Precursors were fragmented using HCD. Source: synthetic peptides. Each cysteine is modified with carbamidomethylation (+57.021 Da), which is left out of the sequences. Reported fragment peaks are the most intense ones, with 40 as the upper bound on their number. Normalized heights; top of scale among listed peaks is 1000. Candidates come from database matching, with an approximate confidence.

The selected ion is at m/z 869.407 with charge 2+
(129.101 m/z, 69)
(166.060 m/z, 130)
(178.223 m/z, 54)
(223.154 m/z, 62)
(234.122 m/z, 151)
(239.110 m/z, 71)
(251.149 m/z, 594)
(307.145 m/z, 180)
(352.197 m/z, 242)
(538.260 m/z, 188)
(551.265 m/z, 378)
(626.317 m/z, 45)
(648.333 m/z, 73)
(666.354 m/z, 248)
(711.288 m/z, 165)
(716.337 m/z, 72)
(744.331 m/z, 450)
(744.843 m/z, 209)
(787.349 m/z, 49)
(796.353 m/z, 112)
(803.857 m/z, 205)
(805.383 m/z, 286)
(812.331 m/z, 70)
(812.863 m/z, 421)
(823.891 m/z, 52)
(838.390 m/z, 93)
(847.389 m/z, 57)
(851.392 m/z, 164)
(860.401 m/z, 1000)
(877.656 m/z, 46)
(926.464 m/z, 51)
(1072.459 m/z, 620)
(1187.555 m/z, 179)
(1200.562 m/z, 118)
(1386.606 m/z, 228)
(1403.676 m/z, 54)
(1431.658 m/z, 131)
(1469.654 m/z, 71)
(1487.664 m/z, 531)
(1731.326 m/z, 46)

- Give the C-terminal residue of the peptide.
  K, lysine.

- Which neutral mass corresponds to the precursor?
  1736.799 Da = 2 × (m/z − 1.00728).

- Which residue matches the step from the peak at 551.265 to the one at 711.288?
  Subtraction gives 160.023, which matches the residue mass of cysteine (C) with carbamidomethylation (160.031).

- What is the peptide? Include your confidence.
  IHTGEKPYTCPFCK
Confidence in the match: firm, 99%

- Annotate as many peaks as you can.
  y2 at 307.145; y4 at 551.265; y5 at 711.288; y6 at 812.331; y8 at 1072.459; y9 at 1200.562; y11 at 1386.606; y12 at 1487.664; y12++ at 744.331; y13++ at 812.863; b2 at 251.149; b3 at 352.197; b5 at 538.260; b6 at 666.354; b8 at 926.464; b10 at 1187.555; b12 at 1431.658; b12++ at 716.337; b13++ at 796.353; y1-H2O at 129.101; y12-H2O at 1469.654; y13-H2O++ at 803.857; b13-H2O++ at 787.349; a2 at 223.154; a12 at 1403.676; p-H2O++ at 860.401

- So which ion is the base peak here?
  m/z 860.401 is labelled p-H2O++, which refers to the whole peptide after loss of water.

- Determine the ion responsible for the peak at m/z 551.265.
  m/z 551.265, ion y4, the last 4 residues (PFCK), charge 1+.

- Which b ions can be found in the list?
  b2, b3, b5, b6, b8, b10, b12 and b13.

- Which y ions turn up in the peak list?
  y2, y4, y5, y6, y8, y9, y11, y12 and y13.